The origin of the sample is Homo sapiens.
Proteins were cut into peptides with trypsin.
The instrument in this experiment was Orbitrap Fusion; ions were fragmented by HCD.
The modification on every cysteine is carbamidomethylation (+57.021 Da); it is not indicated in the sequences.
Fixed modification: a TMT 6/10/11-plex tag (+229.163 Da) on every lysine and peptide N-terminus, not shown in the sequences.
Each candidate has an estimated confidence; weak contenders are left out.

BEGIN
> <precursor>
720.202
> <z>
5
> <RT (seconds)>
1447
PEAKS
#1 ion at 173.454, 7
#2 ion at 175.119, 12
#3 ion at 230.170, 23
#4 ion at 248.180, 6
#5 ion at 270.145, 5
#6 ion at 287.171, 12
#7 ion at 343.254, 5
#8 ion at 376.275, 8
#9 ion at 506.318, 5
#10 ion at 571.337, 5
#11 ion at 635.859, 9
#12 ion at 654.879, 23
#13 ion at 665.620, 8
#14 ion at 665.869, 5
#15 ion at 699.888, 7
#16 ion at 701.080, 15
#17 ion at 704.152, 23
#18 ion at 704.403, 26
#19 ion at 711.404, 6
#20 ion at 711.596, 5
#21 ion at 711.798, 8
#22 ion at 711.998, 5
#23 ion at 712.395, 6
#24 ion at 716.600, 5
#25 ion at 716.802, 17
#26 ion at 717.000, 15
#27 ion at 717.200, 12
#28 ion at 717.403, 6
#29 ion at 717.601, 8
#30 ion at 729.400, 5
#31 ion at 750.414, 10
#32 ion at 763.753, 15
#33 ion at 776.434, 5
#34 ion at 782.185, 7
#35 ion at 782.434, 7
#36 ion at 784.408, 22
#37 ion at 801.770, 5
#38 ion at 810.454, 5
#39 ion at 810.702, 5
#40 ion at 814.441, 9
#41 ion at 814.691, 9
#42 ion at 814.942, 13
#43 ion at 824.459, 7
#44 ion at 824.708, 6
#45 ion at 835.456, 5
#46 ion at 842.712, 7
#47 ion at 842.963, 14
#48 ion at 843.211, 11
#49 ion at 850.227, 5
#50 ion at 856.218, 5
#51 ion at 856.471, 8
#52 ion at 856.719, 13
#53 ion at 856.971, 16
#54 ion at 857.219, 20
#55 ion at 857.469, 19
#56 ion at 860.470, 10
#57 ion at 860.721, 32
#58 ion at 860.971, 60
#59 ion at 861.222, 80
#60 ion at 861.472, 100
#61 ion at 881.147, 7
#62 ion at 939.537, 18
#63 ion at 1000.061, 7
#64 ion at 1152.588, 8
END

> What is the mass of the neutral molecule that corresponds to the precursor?
The value is 3595.974 Da, the product of (m/z − 1.00728) and 5.

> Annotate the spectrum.
- 175.119: y1 +R
- 729.400: y6
- 939.537: y8 +PL
- 654.879: y11^2 +NVR
- 712.395: y12^2 +D
- 1000.061: y15^2 +SMK
- 776.434: y18^3 +QTV
- 343.254: b1 +L
- 506.318: b2 +Y
- 784.408: b4 +YD
- 571.337: b5^2 +K
- 635.859: b6^2 +E
- 699.888: b7^2 +Q
- 750.414: b8^2 +T
- 763.753: b13^3
- 801.770: b14^3 +N
- 716.600: precursor-H2O^5
- 716.802: precursor-NH3^5
- 230.170: intact tag
- 717.000: precursor-NH3^5 M+1
- 717.200: precursor-NH3^5 M+2
- 717.403: precursor-NH3^5 M+3

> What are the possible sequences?
LYYDKEQTVSMKDNVRPLQQLGQR
Probability correct: 0.99